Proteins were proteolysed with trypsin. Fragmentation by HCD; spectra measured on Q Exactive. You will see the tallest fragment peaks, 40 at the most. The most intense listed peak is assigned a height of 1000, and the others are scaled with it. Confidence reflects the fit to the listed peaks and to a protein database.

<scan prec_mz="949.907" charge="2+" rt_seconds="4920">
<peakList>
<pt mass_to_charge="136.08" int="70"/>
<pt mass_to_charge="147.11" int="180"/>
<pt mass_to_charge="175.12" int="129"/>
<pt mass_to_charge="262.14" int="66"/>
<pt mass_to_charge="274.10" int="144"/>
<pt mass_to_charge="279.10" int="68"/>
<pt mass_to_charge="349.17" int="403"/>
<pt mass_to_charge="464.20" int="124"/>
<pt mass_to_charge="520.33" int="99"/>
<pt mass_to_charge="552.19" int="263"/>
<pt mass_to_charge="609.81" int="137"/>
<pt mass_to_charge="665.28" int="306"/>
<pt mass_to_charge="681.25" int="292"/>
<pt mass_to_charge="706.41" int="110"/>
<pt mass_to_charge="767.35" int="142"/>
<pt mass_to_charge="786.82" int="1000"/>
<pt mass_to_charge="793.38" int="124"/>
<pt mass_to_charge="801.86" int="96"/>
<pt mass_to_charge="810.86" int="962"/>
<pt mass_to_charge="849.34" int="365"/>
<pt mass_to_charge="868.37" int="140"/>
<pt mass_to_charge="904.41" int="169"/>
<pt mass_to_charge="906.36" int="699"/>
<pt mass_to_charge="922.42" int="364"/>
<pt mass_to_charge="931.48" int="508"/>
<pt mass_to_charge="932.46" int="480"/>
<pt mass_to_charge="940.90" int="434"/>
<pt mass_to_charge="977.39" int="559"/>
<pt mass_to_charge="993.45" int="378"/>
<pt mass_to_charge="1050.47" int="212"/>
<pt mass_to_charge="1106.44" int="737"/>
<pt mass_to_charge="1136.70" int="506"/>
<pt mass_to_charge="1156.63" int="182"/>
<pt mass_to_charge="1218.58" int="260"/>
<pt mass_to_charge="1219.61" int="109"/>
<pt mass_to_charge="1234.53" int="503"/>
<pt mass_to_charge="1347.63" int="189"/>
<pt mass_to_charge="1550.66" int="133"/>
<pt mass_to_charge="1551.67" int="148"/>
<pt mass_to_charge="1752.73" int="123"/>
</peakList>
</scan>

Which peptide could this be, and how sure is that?
YDSGELKEAGPAGC[Carbamidomethyl]DSDK
Certainty: very high

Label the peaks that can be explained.
136.08: imm(Y), 147.11: y1, 262.14: y2, 274.10: int(SGE), 279.10: b2, 349.17: y3, 464.20: y4, 552.19: b5, 665.28: b6, 681.25: y6, 767.35: y15^2, 793.38: b7, 801.86: y16-18^2, 810.86: y16^2, 849.34: y8, 868.37: y17^2, 904.41: b8-18, 906.36: y9, 922.42: b8, 940.90: precursor-18^2, 977.39: y10, 993.45: b9, 1050.47: b10, 1106.44: y11, 1218.58: b12, 1234.53: y12, 1347.63: y13, 1550.66: b15, 1551.67: b15 13C, 1752.73: b17

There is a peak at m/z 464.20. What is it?
The peak at m/z 464.20 is assigned to y4, which represents the last 4 residues (DSDK), charge 1+.

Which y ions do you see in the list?
y1, y2, y3, y4, y6, y8, y9, y10, y11, y12, y13, y15, y16 and y17.

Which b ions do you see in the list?
b2, b5, b6, b7, b8, b9, b10, b12, b15 and b17.

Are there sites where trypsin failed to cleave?
Yes, 1; the enzyme did not cut after K7.